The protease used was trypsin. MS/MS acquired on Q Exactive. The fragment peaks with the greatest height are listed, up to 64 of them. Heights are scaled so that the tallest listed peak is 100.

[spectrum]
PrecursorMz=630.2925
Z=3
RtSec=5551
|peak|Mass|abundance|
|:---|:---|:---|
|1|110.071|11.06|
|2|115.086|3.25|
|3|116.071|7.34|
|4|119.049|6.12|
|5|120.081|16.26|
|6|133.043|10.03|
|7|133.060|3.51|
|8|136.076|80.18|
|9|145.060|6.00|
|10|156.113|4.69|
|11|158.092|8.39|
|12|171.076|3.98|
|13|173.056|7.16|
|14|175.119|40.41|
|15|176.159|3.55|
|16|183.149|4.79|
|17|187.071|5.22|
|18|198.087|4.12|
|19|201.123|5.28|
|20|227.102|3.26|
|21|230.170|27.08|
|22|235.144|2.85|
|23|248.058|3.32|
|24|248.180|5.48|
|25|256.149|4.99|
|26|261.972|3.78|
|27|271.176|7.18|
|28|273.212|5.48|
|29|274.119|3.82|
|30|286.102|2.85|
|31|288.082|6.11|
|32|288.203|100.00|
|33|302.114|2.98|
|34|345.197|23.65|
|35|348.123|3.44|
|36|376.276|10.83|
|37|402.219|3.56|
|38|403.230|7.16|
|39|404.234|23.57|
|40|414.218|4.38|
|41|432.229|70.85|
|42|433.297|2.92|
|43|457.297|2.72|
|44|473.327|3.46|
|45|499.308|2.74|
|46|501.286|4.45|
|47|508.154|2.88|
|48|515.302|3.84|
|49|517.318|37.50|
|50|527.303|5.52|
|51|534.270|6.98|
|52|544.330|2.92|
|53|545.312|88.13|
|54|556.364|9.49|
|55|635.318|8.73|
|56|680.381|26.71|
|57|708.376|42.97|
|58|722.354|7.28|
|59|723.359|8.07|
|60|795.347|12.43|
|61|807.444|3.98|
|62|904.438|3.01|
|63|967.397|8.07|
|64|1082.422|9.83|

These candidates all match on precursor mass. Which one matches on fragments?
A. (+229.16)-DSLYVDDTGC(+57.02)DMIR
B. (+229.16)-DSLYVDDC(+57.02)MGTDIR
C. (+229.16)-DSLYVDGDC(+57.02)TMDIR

C, sequence (+229.16)-DSLYVDGDC(+57.02)TMDIR. Count the b and y ions that match: 10 for A, 10 for B and 13 for C.

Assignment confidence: almost certain, 99%
Assigned peaks: [(133.04, "immonium C(cam)"), (136.08, "immonium Y"), (145.06, "int. DG-CO"), (158.09, "y1-NH3"), (173.06, "int. DG"), (175.12, "y1"), (201.12, "int. SL"), (230.17, "cleaved tag"), (271.18, "y2-NH3"), (288.08, "int. DGD"), (288.20, "y2"), (345.20, "b1"), (348.12, "int. TMD"), (403.23, "y3"), (404.23, "a2"), (414.22, "b2-H2O"), (432.23, "b2"), (508.15, "int. DC(+57.02)TM"), (517.32, "a3"), (527.30, "b3-H2O"), (534.27, "y4"), (545.31, "b3"), (635.32, "y5"), (680.38, "a4"), (708.38, "b4"), (795.35, "y6"), (807.44, "b5"), (967.40, "y8"), (1082.42, "y9")]